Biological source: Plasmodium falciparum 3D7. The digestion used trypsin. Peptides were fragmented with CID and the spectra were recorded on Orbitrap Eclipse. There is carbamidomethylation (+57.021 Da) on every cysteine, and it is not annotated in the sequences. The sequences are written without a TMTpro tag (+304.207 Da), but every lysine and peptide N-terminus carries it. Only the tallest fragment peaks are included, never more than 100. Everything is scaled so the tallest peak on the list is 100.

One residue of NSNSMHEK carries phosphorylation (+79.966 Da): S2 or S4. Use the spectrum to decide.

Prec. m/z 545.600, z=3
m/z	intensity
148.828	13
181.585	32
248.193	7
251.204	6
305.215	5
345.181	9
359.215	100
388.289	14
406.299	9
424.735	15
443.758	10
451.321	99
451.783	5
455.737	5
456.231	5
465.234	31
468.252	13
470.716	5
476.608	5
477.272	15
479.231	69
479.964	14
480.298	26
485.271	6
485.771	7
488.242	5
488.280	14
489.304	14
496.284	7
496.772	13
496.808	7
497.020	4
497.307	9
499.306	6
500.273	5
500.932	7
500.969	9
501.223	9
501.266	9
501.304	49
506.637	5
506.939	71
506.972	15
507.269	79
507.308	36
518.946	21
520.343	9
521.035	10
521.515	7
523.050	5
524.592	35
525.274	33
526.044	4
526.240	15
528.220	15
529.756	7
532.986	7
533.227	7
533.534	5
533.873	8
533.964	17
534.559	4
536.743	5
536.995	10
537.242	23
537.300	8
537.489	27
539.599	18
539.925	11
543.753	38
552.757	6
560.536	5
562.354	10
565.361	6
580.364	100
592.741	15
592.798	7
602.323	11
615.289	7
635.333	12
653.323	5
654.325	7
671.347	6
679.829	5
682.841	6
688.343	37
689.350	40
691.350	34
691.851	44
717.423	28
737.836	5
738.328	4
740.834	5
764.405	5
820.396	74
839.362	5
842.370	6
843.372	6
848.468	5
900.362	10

So it is S2: NS(ph)NSMHEK. The ion evidence from y5(2+) at 468.252 and y6(2+) at 525.274 matches a modified S2 and not a modification on S4.

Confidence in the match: 99%
Fragment assignments: y2 = 580.36 | y3(2+) = 359.22 | y1 = 451.32 | b5-H3PO4 = 820.40 | b6-H3PO4(2+) = 479.23 | b4-H3PO4 = 689.35 | b7-H3PO4(2+) = 543.75 | y6(2+) = 525.27 | y3 = 717.42 | precursor-H2O(3+) = 539.60 | y4(2+) = 424.74 | b7(2+) = 592.74 | b6(2+) = 528.22 | b2-H3PO4 = 488.28 | y5(2+) = 468.25 | precursor-NH3(3+) = 539.93 | b3-H3PO4 = 602.32 | y2-H2O = 562.35 | b5-H2O = 900.36 | cleaved tag = 305.22 | y4 = 848.47